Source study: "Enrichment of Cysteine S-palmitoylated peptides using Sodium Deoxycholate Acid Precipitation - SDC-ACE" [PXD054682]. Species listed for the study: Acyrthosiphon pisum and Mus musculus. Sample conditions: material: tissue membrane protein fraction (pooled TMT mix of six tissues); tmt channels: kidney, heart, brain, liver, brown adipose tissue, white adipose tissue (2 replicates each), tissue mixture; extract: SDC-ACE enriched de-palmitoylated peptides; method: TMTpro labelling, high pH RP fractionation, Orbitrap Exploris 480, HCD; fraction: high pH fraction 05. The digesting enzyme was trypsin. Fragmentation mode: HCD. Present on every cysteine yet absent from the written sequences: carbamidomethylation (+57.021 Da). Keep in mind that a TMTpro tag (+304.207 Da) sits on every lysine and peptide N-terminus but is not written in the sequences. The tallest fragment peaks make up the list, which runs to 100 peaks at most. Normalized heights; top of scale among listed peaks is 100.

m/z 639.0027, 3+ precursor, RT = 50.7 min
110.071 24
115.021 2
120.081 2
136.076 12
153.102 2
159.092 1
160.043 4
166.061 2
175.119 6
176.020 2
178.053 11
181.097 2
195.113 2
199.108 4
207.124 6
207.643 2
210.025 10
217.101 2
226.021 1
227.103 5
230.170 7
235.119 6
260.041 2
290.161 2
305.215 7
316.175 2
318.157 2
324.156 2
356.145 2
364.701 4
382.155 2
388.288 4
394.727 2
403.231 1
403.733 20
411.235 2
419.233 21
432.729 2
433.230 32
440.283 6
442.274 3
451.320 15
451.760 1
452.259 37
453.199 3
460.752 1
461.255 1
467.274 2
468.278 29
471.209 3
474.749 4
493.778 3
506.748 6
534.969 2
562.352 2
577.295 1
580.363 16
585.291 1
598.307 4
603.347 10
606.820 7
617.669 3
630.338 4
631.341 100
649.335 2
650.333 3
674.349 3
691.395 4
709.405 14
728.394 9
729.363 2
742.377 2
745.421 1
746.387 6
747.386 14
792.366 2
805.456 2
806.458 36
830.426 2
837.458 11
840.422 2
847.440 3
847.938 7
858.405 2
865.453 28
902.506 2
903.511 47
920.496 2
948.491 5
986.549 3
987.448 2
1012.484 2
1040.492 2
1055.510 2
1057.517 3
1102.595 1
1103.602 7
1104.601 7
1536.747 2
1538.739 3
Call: YYPHM[+15.9949]PPEEK (prob. 99%)
Modified residues: oxidation on M5
Precursor error: +1.0 ppm
Cleavages seen: 9 of 9
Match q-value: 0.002
Taxon: Mus musculus
Peptide ends: one end was not made by the enzyme
Identified fragments:
451.320 → y1
580.363 → y2
709.405 → y3
806.458 → y4
403.733 → y4²⁺
903.511 → y5
452.259 → y5²⁺
468.278 → b1
631.341 → b2
728.394 → b3
865.453 → b4
433.230 → b4²⁺
1012.484 → b5
506.748 → b5²⁺
562.352 → y2-H2O
691.395 → y3-H2O
394.727 → y4-H2O²⁺
986.549 → y6-CH4SO
847.440 → b4-H2O
948.491 → b5-CH4SO
440.283 → a1
603.347 → a2
837.458 → a4
617.669 → precursor-CH4SO³⁺
195.113 → int PP
199.108 → int PE-CO
207.124 → int PH-CO
227.103 → int PE
235.119 → int PH
324.156 → int PPE
356.145 → int PEE
382.155 → int PHM[+15.9949]
453.199 → int PPEE
110.071 → H immonium
136.076 → Y immonium
305.215 → whole tag